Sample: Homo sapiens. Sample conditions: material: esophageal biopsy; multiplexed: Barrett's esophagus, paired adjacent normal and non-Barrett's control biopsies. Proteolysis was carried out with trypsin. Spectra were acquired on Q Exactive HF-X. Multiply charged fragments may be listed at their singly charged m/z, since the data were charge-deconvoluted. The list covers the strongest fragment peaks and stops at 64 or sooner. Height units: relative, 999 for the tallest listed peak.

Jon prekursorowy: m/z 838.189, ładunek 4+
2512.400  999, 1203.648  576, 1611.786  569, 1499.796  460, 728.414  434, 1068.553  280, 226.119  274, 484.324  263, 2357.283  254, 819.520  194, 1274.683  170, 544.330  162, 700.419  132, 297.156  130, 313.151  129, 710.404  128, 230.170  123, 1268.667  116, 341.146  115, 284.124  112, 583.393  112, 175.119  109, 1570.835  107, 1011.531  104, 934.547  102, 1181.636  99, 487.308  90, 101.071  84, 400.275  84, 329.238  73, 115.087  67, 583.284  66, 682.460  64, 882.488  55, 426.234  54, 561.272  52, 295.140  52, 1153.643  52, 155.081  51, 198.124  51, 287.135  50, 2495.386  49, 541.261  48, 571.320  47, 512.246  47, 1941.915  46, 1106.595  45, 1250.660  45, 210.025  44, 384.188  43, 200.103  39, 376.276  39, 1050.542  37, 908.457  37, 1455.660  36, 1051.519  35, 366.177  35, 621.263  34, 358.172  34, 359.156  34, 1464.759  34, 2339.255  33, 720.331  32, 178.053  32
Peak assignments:
175.119,y1
484.324,y4
583.393,y5
682.460,y6
819.520,y7
934.547,y8
1106.595,y10
1203.648,y11
1274.683,y12
1499.796,y14
1570.835,y15
329.238,b1
400.275,b2
487.308,b3
544.330,b4
728.414,b6
882.488,b8
1011.531,b9
1068.553,b10
1181.636,b11
1268.667,b12
710.404,b6-18
1050.542,b10-18
1250.660,b12-18
700.419,a6
1153.643,a11
155.081,internal-GP
198.124,internal-PQ-28
200.103,internal-AQ
226.119,internal-PQ
284.124,internal-PGE
287.135,internal-QSA
295.140,internal-SPQ-18
297.156,internal-QAP
313.151,internal-SPQ
341.146,internal-PGEG
358.172,internal-SAQA
384.188,internal-PQSA
426.234,internal-ISPQ
512.246,internal-PQSAQ
541.261,internal-PGEGIS
583.284,internal-PQSAQA
621.263,internal-PGDN(deam)HV
101.071,Imm-Q
230.170,intact tag
Peptide call: (tmt)-VASGPSPGEGISPQSAQAPQAPGDN(deam)HVVPVLR
Reliability: confident, 99%
Formula: C142[13C]4H234N41[15N]O48; Calculated monoisotopic mass: 3348.7265 Da; Taxon: Homo sapiens; Precursor neutral mass: 3348.727 Da; Order not shown by the fragments: P5-S6, P7-G8, P13-Q17, P19-Q20, G23-D24, P29-L31